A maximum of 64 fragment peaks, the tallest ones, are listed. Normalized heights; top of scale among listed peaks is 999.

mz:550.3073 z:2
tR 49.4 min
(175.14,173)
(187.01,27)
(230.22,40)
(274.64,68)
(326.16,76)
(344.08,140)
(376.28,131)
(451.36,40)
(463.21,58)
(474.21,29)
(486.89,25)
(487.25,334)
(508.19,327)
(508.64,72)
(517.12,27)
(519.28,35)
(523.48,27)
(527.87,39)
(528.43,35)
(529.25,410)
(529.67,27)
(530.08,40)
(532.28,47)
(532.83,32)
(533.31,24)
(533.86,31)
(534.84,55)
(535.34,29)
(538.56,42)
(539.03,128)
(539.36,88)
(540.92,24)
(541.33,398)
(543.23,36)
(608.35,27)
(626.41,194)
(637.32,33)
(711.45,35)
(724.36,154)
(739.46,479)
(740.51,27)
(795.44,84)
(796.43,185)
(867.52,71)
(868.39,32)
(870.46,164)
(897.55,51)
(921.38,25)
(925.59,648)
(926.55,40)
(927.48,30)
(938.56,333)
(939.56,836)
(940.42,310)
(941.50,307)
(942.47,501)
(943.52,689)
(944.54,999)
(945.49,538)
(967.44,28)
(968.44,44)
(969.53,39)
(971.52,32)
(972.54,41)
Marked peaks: 175.14 y1 +R, 474.21 y4 +LGE, 637.32 y5 +Y, 724.36 y6 +S, 376.28 b1 +(+304.21)-A, 463.21 b2 +S, 626.41 b3 +Y, 739.46 b4 +L, 796.43 b5 +G, 925.59 b6 +E, 608.35 b3-H2O, 711.45 a4, 897.55 a6, 541.33 precursor-H2O++, 740.51 b4 iso1, 926.55 b6 iso1
Suggested sequence: (+304.21)-ASYLGER
Conf.: near certain, 99%
Alternative assignments: none close
Chemical formula: C42[13C]7H79N11[15N]2O15; Monoisotopic mass: 1098.5994 Da; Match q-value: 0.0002; Neutral mass: 1098.600 Da; Residues the ladder does not order: none

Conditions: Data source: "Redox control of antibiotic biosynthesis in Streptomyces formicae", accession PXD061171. Organism of origin: Streptomyces formicae. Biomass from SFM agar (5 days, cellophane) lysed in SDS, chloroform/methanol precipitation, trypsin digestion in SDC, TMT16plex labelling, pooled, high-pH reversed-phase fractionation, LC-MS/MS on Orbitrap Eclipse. The enzyme used for digestion was trypsin. MS2 spectra: CID, acquired on Orbitrap Eclipse. Fragment m/z values are accurate only to about 0.5.